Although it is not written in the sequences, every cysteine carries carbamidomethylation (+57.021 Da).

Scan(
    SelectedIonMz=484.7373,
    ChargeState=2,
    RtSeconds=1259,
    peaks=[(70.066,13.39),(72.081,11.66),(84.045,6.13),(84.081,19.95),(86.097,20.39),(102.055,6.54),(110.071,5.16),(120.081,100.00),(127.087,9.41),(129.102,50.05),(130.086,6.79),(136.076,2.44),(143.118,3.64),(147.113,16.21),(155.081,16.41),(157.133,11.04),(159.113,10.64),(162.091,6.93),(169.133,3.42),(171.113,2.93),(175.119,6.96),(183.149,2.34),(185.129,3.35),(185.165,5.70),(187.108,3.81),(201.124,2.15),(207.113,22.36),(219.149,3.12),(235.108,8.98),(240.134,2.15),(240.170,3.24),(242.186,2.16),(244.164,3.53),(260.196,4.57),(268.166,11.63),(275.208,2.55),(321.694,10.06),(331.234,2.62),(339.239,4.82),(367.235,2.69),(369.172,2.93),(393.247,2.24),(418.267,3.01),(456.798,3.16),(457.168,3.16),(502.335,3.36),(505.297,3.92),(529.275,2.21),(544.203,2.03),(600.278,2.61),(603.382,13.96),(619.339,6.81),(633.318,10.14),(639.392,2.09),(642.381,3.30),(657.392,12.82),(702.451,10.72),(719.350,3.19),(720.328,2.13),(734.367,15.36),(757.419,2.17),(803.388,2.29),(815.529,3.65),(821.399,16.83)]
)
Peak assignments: [(147.113, "y(1) +K"), (260.196, "y(2) +I"), (331.234, "y(3) +A"), (418.267, "y(4) +S"), (505.297, "y(5) +S"), (619.339, "y(6) +N"), (734.367, "y(7) +D"), (821.399, "y(8) +S"), (235.108, "b(2) +FS"), (129.102, "y(1)-H2O"), (130.086, "y(1)-NH3"), (242.186, "y(2)-H2O"), (201.124, "y(4)-NH3++"), (803.388, "y(8)-H2O"), (207.113, "a(2)"), (157.133, "internal AI-CO"), (185.129, "internal AI"), (84.081, "Imm-K-NH3"), (86.097, "Imm-L/I"), (120.081, "Imm-F")]
Matches:
#1 FSDNSSAIK (prob. 99%)
PTMs: none | Molecular formula: C41H65N11O16 | Precursor error: -1.1 ppm | Explained intensity: 56% | Cleavages seen: 8 of 8 | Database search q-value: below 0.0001 | Protein match: Phosphoribosylformylglycinamidine synthase (A0A7M7QV66) | Residues: 263-271 | Protein's organism: Nasonia vitripennis
Probably co-isolated: GPLVTGGIKK, 2+, precursor 485.31. Ions: b(2) 155.081, b(3) 268.166, y(2) 275.208, b(4) 367.235, y(5) 502.335, y(6) 603.382, y(7) 702.451, y(8) 815.529

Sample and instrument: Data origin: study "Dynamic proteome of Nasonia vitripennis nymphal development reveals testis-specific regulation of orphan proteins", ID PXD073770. Derived from Nasonia vitripennis. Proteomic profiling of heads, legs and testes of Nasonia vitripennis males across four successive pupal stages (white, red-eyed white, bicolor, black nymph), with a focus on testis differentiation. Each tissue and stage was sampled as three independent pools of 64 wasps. The sample was digested using trypsin. Acquired on Q Exactive HF.